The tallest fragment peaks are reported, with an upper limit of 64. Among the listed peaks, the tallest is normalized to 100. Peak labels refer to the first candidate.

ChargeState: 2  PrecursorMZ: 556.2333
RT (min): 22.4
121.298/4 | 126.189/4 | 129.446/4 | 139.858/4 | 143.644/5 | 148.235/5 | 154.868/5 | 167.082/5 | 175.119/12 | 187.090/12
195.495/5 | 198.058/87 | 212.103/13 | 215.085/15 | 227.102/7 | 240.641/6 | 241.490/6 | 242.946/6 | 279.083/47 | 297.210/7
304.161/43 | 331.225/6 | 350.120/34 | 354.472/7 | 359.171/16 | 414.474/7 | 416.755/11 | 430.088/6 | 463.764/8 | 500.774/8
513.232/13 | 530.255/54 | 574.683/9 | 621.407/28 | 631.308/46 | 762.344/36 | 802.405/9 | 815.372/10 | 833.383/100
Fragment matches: 175.119 -> y1 +R, 304.161 -> y2 +E, 530.255 -> y4 +PE, 631.308 -> y5 +T, 762.344 -> y6 +M, 833.383 -> y7 +A, 279.083 -> b2 +MM(ox), 350.120 -> b3 +A, 513.232 -> y4-NH3, 815.372 -> y7-H2O, 215.085 -> b2-CH4SO, 227.102 -> int. PE
Peptide: MM(ox)AMTPEER 50% or M(ox)MAMTPEER 45%
Protein: LTXXQ motif family protein (THSYN_02315, A0A2K8U2U6)
Position in protein: 71-79
Protein's organism: Candidatus Thiodictyon
Precursor neutral mass: 1110.452 Da

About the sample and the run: Organism of origin: Candidatus Thiodictyon syntrophicum str. Cad16. Purple sulfur bacterium str. Cad16T cultures were incubated in dialysis bags in the Lake Cadagno chemocline for three months. Samples were taken during day (light) and night (dark) to compare the proteome by label-free quantitative proteomics. Proteins were subjected to digestion with trypsin. The spectra come from Q Exactive, and fragmentation was by HCD.